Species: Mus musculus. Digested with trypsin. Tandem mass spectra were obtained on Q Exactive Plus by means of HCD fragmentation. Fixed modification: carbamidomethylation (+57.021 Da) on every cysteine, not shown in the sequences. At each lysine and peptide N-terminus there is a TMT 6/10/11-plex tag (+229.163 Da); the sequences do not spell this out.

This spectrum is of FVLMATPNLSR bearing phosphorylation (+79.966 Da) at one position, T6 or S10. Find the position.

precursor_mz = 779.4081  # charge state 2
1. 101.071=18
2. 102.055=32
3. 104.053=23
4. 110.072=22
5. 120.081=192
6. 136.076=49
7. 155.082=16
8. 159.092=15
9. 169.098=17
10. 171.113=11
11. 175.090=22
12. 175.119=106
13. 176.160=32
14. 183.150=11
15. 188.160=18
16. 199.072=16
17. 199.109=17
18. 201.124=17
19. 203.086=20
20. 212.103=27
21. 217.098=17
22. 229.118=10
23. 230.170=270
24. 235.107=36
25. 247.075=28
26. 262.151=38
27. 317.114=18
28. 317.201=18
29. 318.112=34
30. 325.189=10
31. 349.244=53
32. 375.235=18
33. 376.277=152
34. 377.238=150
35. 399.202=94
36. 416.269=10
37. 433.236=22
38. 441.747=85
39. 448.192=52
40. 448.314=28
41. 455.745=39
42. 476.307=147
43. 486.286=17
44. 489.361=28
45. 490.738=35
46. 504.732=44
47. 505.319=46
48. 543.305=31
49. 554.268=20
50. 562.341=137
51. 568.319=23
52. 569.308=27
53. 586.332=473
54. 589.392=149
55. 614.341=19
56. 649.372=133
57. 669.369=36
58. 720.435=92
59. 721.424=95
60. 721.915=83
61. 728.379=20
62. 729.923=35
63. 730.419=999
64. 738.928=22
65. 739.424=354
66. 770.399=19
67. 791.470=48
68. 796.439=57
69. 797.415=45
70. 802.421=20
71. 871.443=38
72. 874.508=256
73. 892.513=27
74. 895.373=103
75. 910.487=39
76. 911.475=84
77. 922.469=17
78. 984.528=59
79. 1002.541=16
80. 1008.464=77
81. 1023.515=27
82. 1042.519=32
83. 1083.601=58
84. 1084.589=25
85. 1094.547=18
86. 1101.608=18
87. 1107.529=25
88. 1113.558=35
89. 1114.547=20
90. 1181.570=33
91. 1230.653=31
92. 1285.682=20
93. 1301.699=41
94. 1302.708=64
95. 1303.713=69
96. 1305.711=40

y2 at 262.151, y3 at 375.235 and y5 at 586.332 can be matched with the modification on T6, but not with it on S10. The position is T6, as in FVLMAT(ph)PNLSR.

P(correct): 99%
Marked peaks: 730.419 precursor-H3PO4 2+, 586.332 y5, 230.170 whole tag, 874.508 b6-H3PO4, 120.081 imm(F), 377.238 b1, 589.392 b3, 476.307 b2, 175.119 y1, 720.435 b4, 984.528 y9-H3PO4, 1083.601 y10-H3PO4, 349.244 a1, 791.470 b5, 871.443 y8-H3PO4, 262.151 y2, 669.369 y6-H3PO4, 1181.570 y10, 448.314 a2, 212.103 internal PN, 569.308 y5-NH3, 104.053 imm(M), 568.319 y5-H2O, 175.090 internal MA-CO, 203.086 internal MA, 770.399 precursor-H2O 2+, 375.235 y3, 201.124 internal LS, 325.189 internal PNL